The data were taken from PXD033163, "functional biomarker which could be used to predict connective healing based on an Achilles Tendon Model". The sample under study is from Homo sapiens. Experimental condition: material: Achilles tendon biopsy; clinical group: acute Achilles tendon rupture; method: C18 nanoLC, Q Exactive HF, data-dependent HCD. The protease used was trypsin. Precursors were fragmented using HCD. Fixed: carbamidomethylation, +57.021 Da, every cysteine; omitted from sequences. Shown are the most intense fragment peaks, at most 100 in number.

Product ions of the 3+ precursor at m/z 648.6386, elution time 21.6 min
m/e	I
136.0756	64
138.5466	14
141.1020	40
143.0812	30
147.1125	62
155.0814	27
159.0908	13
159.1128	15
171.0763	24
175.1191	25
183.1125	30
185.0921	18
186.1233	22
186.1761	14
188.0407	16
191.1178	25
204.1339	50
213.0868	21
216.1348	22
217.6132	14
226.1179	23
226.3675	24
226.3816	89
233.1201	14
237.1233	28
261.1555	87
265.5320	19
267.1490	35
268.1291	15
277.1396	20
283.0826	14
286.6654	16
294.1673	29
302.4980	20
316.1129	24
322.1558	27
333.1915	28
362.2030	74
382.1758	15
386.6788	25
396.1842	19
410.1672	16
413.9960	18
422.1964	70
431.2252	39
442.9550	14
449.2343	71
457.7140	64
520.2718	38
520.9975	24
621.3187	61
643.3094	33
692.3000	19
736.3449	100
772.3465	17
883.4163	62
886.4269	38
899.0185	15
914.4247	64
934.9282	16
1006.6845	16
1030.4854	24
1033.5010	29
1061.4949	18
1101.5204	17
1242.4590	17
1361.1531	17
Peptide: no confident match
Precursor neutral mass: 1942.894 Da